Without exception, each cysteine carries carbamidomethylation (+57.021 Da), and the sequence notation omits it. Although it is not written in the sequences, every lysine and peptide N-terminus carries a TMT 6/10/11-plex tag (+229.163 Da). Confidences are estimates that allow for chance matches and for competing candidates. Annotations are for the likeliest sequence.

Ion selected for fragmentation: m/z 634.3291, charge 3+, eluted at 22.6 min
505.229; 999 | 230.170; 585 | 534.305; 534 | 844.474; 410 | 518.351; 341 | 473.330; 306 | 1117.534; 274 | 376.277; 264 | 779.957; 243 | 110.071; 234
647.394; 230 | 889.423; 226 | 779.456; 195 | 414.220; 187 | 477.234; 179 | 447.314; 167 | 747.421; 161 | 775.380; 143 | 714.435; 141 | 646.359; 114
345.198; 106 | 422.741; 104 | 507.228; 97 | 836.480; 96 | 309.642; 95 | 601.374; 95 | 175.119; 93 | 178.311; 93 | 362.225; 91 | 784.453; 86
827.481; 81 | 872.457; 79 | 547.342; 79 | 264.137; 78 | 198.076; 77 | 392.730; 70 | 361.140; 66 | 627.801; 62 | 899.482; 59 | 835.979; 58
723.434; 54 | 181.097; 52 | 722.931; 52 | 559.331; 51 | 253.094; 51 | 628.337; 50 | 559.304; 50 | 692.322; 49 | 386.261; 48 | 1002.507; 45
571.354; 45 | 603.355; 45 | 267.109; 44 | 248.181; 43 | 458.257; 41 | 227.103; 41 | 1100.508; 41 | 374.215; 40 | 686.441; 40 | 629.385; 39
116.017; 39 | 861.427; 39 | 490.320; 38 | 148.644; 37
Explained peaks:
376.277 → y1 +K
447.314 → y2 +A
518.351 → y3 +A
647.394 → y4 +E
784.453 → y5 +H
392.730 → y5(2+)
899.482 → y6 +D
458.257 → b2 +NN
559.304 → b3 +T
775.380 → b5 +SE
889.423 → b6 +N
1002.507 → b7 +I
1117.534 → b8 +D
627.801 → b9(2+) +H
692.322 → b10(2+) +E
629.385 → y4-H2O
1100.508 → b8-NH3
861.427 → a6
110.071 → H immonium
230.170 → cleaved tag
Peptide: NNTSENIDHEAAK (firm)
Monoisotopic mass: 1899.9692 Da
Precursor mass error: -2.0 ppm
Matched intensity: 35%
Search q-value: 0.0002
Precursor neutral mass: 1899.965 Da
Order not shown by the fragments: N1-N2, S4-E5

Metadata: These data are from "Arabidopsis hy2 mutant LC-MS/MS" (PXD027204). Taxonomy: Arabidopsis thaliana. Conditions of this sample: strain: Col-4; material: seedlings; genotype: wild type; medium: half-strength Murashige and Skoog, 1% sucrose, agar; fraction: 5. The proteins had been digested by trypsin. MS2 spectra: HCD, acquired on Orbitrap Fusion Lumos.